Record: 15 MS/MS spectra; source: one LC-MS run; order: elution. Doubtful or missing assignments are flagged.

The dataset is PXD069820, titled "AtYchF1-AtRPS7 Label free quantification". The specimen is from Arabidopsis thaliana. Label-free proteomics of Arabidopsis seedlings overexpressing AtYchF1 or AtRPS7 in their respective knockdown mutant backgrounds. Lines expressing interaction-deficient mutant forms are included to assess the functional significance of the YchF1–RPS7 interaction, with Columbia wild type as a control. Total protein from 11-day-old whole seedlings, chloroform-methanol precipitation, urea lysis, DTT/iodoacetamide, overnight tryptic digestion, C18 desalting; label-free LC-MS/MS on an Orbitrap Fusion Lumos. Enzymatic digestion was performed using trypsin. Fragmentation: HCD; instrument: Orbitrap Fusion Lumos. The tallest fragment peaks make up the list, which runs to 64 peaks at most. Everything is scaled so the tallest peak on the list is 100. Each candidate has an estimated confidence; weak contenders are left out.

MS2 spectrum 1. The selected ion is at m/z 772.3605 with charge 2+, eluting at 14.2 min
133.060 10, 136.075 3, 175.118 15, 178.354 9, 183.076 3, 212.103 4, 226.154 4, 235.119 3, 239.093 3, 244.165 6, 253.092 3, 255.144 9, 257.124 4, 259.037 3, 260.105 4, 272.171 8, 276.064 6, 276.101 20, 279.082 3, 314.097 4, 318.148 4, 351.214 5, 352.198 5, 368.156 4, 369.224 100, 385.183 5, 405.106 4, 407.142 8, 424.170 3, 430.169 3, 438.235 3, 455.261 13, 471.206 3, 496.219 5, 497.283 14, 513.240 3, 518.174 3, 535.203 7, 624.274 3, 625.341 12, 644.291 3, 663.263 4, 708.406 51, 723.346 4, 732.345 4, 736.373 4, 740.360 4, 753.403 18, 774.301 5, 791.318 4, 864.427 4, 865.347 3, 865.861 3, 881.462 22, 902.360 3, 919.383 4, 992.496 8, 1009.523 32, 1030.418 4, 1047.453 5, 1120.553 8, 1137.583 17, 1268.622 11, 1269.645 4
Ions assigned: y1 +R = 175.118, y2 +P = 272.171, y3 +P = 369.224, y4 +Q = 497.283, y5 +Q = 625.341, y6 +Q = 753.403, y7 +Q = 881.462, y8 +Q = 1009.523, y9 +Q = 1137.583, y10 +M = 1268.622, b3 +GAM(ox) = 276.101, b4 +M = 407.142, b5 +Q = 535.203, b6 +Q = 663.263, b7 +Q = 791.318, b8 +Q = 919.383, b9 +Q = 1047.453, y2-17 = 255.144, y3-18 = 351.214, y3-17 = 352.198, y6-17 = 736.373, y7-17 = 864.427, y8-17 = 992.496, y9-17 = 1120.553, b3-64 = 212.103, b5-64 = 471.206, b5-17 = 518.174, b7-17 = 774.301, b8-17 = 902.360, b9-17 = 1030.418, parent-64^2 = 740.360, internal-QQ = 257.124, internal-MQ = 260.105, internal-M(ox)M = 279.082, internal-QQQ = 385.183, internal-QQQQ = 513.240
Candidate: GAM(ox)MQQQQQQPPR
Estimated probability: 98%
Intensity explained: 69%; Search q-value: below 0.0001; Order taken from the database: G1-M3

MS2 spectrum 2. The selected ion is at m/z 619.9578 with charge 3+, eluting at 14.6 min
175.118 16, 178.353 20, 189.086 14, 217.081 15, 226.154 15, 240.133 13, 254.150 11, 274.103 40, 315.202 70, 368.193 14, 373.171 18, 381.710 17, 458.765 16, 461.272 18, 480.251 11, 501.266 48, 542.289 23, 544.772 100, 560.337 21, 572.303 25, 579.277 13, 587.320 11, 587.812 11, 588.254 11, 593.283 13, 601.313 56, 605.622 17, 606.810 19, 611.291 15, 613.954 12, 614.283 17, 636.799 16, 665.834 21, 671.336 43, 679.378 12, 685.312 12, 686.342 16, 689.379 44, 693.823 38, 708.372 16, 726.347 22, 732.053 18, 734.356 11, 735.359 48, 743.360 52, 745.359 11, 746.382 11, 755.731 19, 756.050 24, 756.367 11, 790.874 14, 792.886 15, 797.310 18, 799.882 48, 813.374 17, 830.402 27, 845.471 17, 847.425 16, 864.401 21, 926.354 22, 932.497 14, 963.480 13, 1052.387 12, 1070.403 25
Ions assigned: y1 +R = 175.118, y7 = 746.382, y8 +T = 847.425, y12^2 = 593.283, y13^2 +S = 636.799, y14^2 +N = 693.823, y15^2 +V = 743.360, y16^2 +V = 792.886, b3 +SGE = 274.103, b4 +V = 373.171, y8-17 = 830.402, y14-17^2 = 685.312, y15-18^2 = 734.356, parent-18^3 = 613.954, parent-17^3 = 614.283
Candidate: SGEVVNSSGGHTLENGSAR
Estimated probability: 90%
Intensity explained: 22%; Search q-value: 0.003; Order taken from the database: S1-E3, S8-H11, L13-A18

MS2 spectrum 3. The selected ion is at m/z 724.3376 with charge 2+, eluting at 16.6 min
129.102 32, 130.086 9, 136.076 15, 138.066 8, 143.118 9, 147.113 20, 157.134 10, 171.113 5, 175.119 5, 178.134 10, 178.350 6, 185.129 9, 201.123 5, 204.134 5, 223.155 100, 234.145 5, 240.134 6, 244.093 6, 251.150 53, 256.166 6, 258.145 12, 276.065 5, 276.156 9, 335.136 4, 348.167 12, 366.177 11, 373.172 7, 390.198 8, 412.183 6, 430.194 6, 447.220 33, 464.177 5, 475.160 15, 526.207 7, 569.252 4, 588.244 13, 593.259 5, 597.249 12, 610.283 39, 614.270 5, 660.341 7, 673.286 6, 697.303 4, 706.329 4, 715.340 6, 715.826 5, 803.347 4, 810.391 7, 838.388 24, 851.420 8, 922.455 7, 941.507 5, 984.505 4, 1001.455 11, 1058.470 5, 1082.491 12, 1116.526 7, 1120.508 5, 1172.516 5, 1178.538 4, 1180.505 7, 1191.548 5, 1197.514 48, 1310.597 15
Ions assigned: y1 +K = 147.113, y2 +E = 276.156, y3 +N = 390.198, y4 +G = 447.220, y5 +Y = 610.283, y7 +QI = 851.420, y8 +A = 922.455, y9 +C(cam) = 1082.491, y10 +D = 1197.514, y11 +I = 1310.597, b2 +HI = 251.150, b3 +D = 366.177, b4 +C(cam) = 526.207, b5 +A = 597.249, b7 +QI = 838.388, b8 +Y = 1001.455, b9 +G = 1058.470, b10 +N = 1172.516, y1-18 = 129.102, y1-17 = 130.086, y2-18 = 258.145, y3-17 = 373.172, y4-17 = 430.194, y5-17 = 593.259, y10-17 = 1180.505, b3-18 = 348.167, a2 = 223.155, a5 = 569.252, a7 = 810.391, parent-17^2 = 715.826, internal-NE = 244.093, internal-DC(cam) = 276.065, internal-YGN = 335.136, internal-YGNE = 464.177, internal-DC(cam)AQ = 475.160, immonium Y = 136.076
Candidate: HIDC(cam)AQIYGNEK
Estimated probability: 99%
Intensity explained: 77%; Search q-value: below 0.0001; Order taken from the database: Q6-I7

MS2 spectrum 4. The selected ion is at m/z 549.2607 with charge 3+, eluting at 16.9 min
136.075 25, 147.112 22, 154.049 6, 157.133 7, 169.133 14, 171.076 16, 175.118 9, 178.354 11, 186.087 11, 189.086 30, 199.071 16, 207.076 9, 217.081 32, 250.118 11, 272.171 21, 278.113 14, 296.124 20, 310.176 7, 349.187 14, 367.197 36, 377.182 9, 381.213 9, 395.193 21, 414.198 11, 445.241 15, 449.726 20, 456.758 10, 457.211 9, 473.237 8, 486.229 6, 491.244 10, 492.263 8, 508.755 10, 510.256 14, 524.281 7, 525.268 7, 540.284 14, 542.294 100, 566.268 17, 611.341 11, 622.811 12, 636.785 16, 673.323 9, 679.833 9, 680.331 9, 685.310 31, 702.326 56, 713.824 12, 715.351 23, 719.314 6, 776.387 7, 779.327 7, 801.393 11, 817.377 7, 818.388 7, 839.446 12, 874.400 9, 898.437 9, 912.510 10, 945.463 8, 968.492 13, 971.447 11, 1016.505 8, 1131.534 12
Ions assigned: y1 +K = 147.112, y9 = 945.463, y9^2 = 473.237, y10 +A = 1016.505, y10^2 = 508.755, y11 +D = 1131.534, y11^2 = 566.268, y12^2 +L = 622.811, y13^2 +N = 679.833, y14^2 +A = 715.351, b2 +SE = 217.081, b2-18 = 199.071, a2 = 189.086, internal-ANLD = 414.198, y13^2 13C = 680.331
Candidate: SEANLDASDHLASSTK
Estimated probability: 90%
Intensity explained: 24%; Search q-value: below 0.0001; Order taken from the database: S1-E2, S8-T15

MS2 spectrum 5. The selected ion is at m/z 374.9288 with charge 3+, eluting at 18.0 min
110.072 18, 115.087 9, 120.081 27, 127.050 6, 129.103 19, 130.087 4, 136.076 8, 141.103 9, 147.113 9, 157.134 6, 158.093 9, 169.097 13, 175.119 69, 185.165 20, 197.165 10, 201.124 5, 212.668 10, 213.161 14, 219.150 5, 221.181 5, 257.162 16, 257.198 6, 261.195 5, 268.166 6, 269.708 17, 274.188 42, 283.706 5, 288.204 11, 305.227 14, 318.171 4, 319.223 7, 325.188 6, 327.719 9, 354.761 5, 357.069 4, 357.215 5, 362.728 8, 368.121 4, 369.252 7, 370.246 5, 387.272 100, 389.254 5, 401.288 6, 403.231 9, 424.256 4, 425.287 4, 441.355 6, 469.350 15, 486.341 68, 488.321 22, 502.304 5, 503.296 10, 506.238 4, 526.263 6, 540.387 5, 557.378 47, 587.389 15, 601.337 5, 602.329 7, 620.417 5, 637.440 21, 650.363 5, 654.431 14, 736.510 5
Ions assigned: y1 +R = 175.119, y2 +V = 274.188, y3 +I = 387.272, y4 +V = 486.341, y5 +A = 557.378, y6 +P = 654.431, y6^2 = 327.719, b2 +KK = 257.198, b2^2 = 129.103, b4 +VL = 469.350, b5^2 +P = 283.706, b6 +A = 637.440, b6^2 = 319.223, b7 +V = 736.510, y1-17 = 158.093, y2-17 = 257.162, y3-17 = 370.246, b6-17 = 620.417, a4 = 441.355, parent-17^3 = 369.252, internal-PA-28 = 141.103, internal-PA = 169.097, internal-VL-28 = 185.165, internal-VL = 213.161, internal-PAV = 268.166
Candidate: KKVLPAVIVR
Estimated probability: 99%
Intensity explained: 63%; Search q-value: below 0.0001; Order taken from the database: V3-L4

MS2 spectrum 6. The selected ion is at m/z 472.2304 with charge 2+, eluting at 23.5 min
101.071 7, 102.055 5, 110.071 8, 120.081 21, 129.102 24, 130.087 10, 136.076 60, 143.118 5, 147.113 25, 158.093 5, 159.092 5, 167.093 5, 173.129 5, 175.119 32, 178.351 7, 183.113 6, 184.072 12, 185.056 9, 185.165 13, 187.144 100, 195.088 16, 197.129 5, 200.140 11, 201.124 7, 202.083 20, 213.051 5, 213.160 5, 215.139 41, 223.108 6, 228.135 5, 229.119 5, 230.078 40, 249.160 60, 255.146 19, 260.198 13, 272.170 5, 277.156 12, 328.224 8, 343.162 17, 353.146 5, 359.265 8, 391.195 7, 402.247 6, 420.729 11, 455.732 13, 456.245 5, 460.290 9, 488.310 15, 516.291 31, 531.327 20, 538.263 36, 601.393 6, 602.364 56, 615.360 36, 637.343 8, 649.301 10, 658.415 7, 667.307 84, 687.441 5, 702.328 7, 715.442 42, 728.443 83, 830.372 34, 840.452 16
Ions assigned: y1 +R = 175.119, y3 +SE = 391.195, y4 +F = 538.263, y5 +E = 667.307, y6 +Y = 830.372, b2 +LY = 277.156, y1-17 = 158.093, y5-18 = 649.301, a2 = 249.160, immonium E = 102.055, immonium F = 120.081, immonium Y = 136.076
Candidate: LYEFSER
Estimated probability: 99%
Intensity explained: 30%; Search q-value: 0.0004; Order taken from the database: S5-E6

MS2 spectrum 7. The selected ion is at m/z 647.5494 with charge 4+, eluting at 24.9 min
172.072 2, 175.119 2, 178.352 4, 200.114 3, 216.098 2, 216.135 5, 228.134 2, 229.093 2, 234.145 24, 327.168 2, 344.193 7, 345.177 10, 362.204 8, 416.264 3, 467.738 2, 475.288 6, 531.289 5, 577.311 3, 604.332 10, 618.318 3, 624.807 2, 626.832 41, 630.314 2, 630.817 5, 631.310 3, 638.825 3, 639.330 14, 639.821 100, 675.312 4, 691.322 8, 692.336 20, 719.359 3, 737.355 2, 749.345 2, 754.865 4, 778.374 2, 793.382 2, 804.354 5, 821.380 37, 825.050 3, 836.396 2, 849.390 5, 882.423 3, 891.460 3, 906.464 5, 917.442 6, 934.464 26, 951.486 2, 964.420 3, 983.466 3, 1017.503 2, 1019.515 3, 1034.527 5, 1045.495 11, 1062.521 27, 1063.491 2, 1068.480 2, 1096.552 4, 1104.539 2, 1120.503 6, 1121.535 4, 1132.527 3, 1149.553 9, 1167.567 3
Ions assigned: y1 +R = 175.119, y3 +QI = 416.264, y4 +D = 531.289, y5 +C(cam) = 691.322, y7 +GT = 849.390, y8 +D = 964.420, y9 +V = 1063.491, y10 +G = 1120.503, y11^2 +K = 624.807, y13^2 +PY = 754.865, y14^2 +Y = 836.396, y19^3 = 749.345, y22^3 +GGI = 825.050, b2 +NG = 172.072, b3 +G = 229.093
Candidate: NGGIDTDKDYPYKGVDGTC(cam)DQIR
Estimated probability: 90%
Intensity explained: 10%; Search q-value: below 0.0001; Order taken from the database: D5-D9, P11-Y12, G17-T18, Q21-I22

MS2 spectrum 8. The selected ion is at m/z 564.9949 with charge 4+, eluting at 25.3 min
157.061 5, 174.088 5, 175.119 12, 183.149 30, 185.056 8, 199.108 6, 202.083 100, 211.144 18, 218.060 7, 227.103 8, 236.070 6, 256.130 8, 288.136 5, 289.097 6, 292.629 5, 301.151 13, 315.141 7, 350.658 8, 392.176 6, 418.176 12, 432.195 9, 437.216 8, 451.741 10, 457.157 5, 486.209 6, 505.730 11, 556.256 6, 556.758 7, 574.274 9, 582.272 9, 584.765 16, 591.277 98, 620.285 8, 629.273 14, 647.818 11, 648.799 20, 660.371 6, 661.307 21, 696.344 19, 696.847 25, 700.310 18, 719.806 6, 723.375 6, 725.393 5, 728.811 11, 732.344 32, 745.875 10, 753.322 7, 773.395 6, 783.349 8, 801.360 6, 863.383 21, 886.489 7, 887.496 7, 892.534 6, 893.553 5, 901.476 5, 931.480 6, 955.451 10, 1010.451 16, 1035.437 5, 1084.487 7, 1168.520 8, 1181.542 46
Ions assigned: y1 +R = 175.119, y3 +FD = 437.216, y4 +H = 574.274, y5 +S = 661.307, y6 +A = 732.344, y7 +M = 863.383, y7^2 = 432.195, y8 +F = 1010.451, y8^2 = 505.730, y9^2 +T = 556.256, y10 +G = 1168.520, y10^2 = 584.765, y11^2 +A = 620.285, y12^2 +G = 648.799, y13^2 +C(cam) = 728.811, y13^3 = 486.209, b3 +KEC(cam) = 418.176, b5 +PN = 629.273, b5^2 = 315.141, b6 +A = 700.310, b6^2 = 350.658, b7 +T = 801.360, y13-18^2 = 719.806, b7-18 = 783.349, b7-18^2 = 392.176, internal-C(cam)GA = 289.097, y9^2 13C = 556.758
Candidate: KEC(cam)PNATC(cam)GAGTFMASHFDR
Estimated probability: 99%
Intensity explained: 36%; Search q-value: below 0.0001; Order taken from the database: K1-C3, P4-N5, F18-D19

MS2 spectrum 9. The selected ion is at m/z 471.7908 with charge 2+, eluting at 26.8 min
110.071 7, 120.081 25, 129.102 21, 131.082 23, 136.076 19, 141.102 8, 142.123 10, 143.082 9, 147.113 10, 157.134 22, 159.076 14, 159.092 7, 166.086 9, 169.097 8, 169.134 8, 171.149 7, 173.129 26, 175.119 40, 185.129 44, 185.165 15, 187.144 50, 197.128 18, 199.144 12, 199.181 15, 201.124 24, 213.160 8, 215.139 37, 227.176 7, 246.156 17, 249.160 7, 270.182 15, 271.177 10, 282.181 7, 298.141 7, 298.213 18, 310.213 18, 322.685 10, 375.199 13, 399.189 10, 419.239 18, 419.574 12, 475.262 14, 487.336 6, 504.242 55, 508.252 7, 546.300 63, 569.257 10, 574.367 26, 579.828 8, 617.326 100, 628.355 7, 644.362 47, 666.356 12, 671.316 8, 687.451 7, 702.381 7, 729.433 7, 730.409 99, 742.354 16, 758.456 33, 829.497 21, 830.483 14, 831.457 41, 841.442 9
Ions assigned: y1 +R = 175.119, y4 +SVN = 475.262, y5 +A = 546.300, y7 +LV = 758.456, y8 +A = 829.497, b2 +IA = 185.129, b3 +L = 298.213, a2 = 157.134
Candidate: IALVASVNR
Estimated probability: 98%
Intensity explained: 20%; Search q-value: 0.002; Order taken from the database: S6-N8
Likely interfering peptide: LTIIEEAR/2 at m/z 472.78, with b2 = 215.139, y2 = 246.156, y3 = 375.199, y4 = 504.242, y5 = 617.326, y6 = 730.409, y7 = 831.457

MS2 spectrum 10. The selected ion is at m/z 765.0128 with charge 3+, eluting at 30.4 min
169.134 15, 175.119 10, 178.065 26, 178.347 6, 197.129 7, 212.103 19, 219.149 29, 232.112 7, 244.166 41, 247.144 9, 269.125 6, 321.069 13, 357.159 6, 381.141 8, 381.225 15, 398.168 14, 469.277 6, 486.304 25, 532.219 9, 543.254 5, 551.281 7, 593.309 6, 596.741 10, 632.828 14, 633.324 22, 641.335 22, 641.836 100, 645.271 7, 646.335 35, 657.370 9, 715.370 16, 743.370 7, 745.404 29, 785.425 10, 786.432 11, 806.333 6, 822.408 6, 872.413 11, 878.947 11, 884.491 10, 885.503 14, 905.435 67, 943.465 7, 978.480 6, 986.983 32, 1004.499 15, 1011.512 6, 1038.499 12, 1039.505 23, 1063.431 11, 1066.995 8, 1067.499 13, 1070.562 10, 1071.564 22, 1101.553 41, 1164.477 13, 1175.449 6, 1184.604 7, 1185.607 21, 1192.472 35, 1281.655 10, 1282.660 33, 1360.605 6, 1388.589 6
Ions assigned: y1 +R = 175.119, y4 +PTL = 486.304, y5 +C(cam) = 646.335, y6 +V = 745.404, y7 +C(cam) = 905.435, y8 +V = 1004.499, y9 +P = 1101.553, y9^2 = 551.281, y13^2 = 822.408, y14^2 +L = 878.947, y15^2 +E = 943.465, y16^2 +S = 986.983, y17^2 +C(cam) = 1066.995, b2 +C(cam)C(cam) = 321.069, b6 = 806.333, b8 +QE = 1063.431, b8^2 = 532.219, b9 +E = 1192.472, b9^2 = 596.741, b10^2 +P = 645.271, b11 +V = 1388.589, y4-17 = 469.277, b9-17 = 1175.449, a9 = 1164.477, a11 = 1360.605, internal-PVC(cam) = 357.159, internal-RQEE = 543.254, y17^2 13C = 1067.499
Candidate: C(cam)C(cam)SELRQEEPVC(cam)VC(cam)PTLR
Estimated probability: 99%
Intensity explained: 42%; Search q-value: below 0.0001; Order taken from the database: Q7-E8, P15-L17
Likely interfering peptide: VFPNGEVQYLHPK/2 at m/z 764.40, with y2 = 244.166, b2 = 247.144, y3 = 381.225, y5 = 657.370, b7 = 743.370, y9 = 1070.562, y10 = 1184.604, y11 = 1281.655

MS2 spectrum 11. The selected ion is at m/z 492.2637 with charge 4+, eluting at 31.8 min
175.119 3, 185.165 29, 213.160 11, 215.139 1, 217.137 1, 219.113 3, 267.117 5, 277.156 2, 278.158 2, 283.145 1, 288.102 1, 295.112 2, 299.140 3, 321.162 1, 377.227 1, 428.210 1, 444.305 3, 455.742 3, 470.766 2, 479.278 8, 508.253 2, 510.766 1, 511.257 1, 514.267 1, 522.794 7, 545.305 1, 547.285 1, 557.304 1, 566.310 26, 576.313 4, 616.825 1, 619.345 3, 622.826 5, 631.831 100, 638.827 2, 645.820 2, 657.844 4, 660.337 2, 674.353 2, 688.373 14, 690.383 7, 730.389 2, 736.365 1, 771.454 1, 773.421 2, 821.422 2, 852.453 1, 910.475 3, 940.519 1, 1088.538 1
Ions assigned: y11^2 = 645.820, y14^3 +HLV = 547.285, b16^2 = 910.475
Candidate: LNVHLVPHSHDDVGWLK
Estimated probability: 40%
Alternatives: INVHLVPHSHDDVGWLK [20%]

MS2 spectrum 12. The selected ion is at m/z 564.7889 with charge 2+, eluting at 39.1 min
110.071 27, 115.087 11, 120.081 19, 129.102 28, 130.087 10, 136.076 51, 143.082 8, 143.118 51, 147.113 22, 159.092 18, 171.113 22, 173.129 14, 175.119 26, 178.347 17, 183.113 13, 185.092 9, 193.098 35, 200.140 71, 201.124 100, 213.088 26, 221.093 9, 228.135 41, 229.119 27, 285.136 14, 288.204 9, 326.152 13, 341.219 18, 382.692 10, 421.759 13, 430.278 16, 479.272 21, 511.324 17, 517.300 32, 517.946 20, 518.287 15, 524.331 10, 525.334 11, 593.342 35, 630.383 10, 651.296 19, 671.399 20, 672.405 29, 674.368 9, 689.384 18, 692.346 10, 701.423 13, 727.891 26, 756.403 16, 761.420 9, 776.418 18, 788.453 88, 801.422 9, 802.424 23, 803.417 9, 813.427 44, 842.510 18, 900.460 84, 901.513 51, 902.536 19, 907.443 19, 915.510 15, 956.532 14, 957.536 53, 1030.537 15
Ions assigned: y1 +R = 175.119, y4 +LAA = 430.278, y5 +Y = 593.342, y6 +Y = 756.403, y7 +G = 813.427, y8 +S = 900.460, b2 +DL = 229.119, a2 = 201.124, immonium Y = 136.076
Candidate: DLSGYYLAAR
Estimated probability: 99%
Intensity explained: 25%; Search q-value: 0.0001; Order taken from the database: D1-L2, L7-A9

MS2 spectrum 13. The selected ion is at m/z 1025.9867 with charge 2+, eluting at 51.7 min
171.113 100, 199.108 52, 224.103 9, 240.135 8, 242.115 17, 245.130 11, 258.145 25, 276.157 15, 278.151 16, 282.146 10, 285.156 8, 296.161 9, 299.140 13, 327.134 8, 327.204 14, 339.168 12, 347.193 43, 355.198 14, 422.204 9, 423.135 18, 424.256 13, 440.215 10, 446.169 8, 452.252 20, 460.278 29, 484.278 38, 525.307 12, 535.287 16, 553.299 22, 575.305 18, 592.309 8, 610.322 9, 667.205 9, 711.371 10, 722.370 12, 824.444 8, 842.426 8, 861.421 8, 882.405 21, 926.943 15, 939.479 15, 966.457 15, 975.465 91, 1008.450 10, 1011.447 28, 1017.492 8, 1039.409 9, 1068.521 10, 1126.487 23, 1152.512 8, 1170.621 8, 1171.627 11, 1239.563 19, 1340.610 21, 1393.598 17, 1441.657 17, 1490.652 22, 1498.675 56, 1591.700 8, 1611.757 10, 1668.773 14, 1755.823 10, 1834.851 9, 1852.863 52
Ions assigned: y2 +EK = 276.157, y3 +A = 347.193, y4 +I = 460.278, y5 +D = 575.305, y6 +F = 722.370, y7 +C(cam) = 882.405, y8 +E = 1011.447, y9 +D = 1126.487, y10 +L = 1239.563, y11 +T = 1340.610, y12 +T = 1441.657, y13 +G = 1498.675, y14 +I = 1611.757, y15 +G = 1668.773, y16 +S = 1755.823, y17 +P = 1852.863, y17^2 = 926.943, y18^2 +P = 975.465, b2 +TP = 199.108, b3 +P = 296.161, b5 +SG = 440.215, b6 +I = 553.299, b7 +G = 610.322, b8 +T = 711.371, b15 = 1591.700, y2-18 = 258.145, y17-18 = 1834.851, y18-18^2 = 966.457, b3-18 = 278.151, b5-18 = 422.204, b6-18 = 535.287, b7-18 = 592.309, a2 = 171.113, a6 = 525.307, internal-PSG-18 = 224.103, internal-PSG = 242.115, internal-PPS = 282.146, internal-PPSG = 339.168, internal-PSGI = 355.198, internal-C(cam)FD = 423.135, internal-PPSGI = 452.252
Candidate: TPPSGIGTTLDEC(cam)FDIAEK
Estimated probability: 99%
Intensity explained: 77%; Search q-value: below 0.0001; Order taken from the database: E18-K19

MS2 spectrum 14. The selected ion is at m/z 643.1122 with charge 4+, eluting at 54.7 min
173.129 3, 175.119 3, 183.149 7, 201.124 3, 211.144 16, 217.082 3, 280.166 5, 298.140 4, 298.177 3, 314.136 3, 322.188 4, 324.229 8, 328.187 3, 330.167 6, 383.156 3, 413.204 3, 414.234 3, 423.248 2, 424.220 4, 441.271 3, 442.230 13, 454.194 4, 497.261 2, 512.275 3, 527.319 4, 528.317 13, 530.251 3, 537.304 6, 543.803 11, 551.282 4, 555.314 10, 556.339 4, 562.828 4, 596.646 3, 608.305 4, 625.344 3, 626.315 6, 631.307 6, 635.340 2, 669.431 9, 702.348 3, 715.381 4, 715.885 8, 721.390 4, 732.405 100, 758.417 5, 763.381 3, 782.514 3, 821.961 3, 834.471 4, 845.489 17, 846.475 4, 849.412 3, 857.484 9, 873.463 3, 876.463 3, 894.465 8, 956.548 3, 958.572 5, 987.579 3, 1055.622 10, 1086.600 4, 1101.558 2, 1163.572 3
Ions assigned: y6 = 631.307, y7 +A = 702.348, y8 +F = 849.412, y11 +ADK = 1163.572, y17^2 = 894.465, y17^3 = 596.646, b7 = 669.431, b8 +L = 782.514
Candidate: AKGVSLLLPTDVVIADKFAPDANSK
Estimated probability: 90%
Intensity explained: 9%; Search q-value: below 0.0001; Order taken from the database: A1-L7, P9-I14, A15-K17, P20-K25
Likely interfering peptide: SLPLIQEISMR/2 at m/z 643.86, with y1 = 175.119, b2 = 201.124, b3 = 298.177, y6 = 763.381, y7 = 876.463, y9 = 1086.600

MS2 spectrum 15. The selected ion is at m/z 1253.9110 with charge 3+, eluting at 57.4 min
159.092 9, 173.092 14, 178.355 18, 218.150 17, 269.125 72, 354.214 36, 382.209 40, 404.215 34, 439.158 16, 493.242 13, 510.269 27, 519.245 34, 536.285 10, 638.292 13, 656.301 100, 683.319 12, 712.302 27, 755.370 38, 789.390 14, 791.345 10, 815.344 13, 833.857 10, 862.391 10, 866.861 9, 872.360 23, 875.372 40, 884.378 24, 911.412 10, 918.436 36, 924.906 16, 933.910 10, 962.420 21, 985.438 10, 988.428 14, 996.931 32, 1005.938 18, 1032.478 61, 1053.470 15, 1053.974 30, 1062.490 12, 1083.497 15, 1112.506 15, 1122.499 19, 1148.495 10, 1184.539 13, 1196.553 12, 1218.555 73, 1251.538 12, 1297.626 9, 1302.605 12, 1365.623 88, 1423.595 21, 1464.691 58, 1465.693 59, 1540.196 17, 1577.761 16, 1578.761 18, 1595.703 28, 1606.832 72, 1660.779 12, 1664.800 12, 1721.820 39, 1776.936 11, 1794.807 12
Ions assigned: y2 +AK = 218.150, y4 +GE = 404.215, y5 +D = 519.245, y6 +H = 656.301, y7 +V = 755.370, y8 +Y = 918.436, y9 +N = 1032.478, y10 +W = 1218.555, y11 +F = 1365.623, y11^2 = 683.319, y12 +V = 1464.691, y13 +I = 1577.761, y13^2 = 789.390, y14 +S = 1664.800, y15 +G = 1721.820, y32^3 = 1196.553, b2 +AT = 173.092, y6-18 = 638.292, b6-18 = 536.285, b9-18 = 911.412, internal-PGN = 269.125, internal-PGNI = 382.209, internal-HEGD = 439.158, internal-PGNIQ = 510.269, immonium W = 159.092, y12 13C = 1465.693, y13 13C = 1578.761
Candidate: ATPGNIQSC(cam)DLHEGDWGTVGSIVFWNYVHDGEAK
Estimated probability: 90%
Intensity explained: 58%; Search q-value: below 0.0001; Order taken from the database: A1-T2, P3-V19, G31-E32, A33-K34